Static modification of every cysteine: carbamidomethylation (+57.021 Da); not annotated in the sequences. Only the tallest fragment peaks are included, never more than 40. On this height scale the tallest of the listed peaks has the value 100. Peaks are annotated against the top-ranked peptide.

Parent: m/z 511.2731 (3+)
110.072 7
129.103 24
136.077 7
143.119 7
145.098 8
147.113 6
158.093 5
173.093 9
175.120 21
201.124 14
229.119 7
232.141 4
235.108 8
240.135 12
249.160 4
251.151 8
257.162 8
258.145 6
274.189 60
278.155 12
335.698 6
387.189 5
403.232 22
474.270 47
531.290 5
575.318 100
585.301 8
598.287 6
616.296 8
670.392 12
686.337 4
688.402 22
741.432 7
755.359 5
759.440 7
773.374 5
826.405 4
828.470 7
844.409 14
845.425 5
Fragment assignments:
* 175.12 = y1 +R
* 274.19 = y2 +V
* 403.23 = y3 +E
* 474.27 = y4 +A
* 575.32 = y5 +T
* 688.40 = y6 +L
* 759.44 = y7 +A
* 229.12 = b2 +VE
* 686.34 = b6
* 773.37 = b7 +S
* 387.19 = b7++
* 844.41 = b8 +A
* 158.09 = y1-NH3
* 257.16 = y2-NH3
* 670.39 = y6-H2O
* 335.70 = y6-H2O++
* 741.43 = y7-H2O
* 755.36 = b7-H2O
* 826.41 = b8-H2O
* 201.12 = a2
* 145.10 = internal TA-CO
* 173.09 = internal TA
* 240.14 = internal EK-H2O
* 258.15 = internal EK
Match: VEKEEASALTAEVR - 0.99
Mods: none; Formula: C64H110N18O25; Explained intensity: 76%; Backbone bonds with an ion: 9 of 13; Source protein: Zinc finger protein with KRAB and SCAN domains 4 (ZKSCAN4, Q969J2); Protein positions: 27-40; Precursor neutral mass: 1530.797 Da; Order not fixed by the main ion series: V1-E2, K3-A6

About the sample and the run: The sample derives from Homo sapiens. Digestion was done with trypsin. Fragmentation was carried out by HCD.